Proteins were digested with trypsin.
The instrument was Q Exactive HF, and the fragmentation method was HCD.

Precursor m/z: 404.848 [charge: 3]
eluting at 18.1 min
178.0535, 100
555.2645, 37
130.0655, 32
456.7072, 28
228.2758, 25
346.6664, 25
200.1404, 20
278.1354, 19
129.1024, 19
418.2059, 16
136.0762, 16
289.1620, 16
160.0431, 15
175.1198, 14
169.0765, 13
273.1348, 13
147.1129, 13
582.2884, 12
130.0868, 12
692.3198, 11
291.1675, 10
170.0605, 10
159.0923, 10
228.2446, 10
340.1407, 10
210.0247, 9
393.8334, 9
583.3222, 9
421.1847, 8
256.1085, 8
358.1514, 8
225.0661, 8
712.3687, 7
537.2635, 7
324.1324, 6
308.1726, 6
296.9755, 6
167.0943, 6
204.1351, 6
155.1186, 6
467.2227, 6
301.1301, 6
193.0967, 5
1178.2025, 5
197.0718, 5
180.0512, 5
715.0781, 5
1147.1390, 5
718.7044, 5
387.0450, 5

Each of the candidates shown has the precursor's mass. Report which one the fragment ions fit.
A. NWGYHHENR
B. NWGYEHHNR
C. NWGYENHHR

A (NWGYHHENR).

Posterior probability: 0.99
Matched peaks:
- y4, 555.2645
- y7++, 456.7072
- y5++, 346.6664
- y4++, 278.1354
- y3, 418.2059
- imm Y, 136.0762
- y2, 289.1620
- y1, 175.1198
- a2, 273.1348
- y5, 692.3198
- imm W, 159.0923
- b3-H2O, 340.1407
- b3, 358.1514
- b2, 301.1301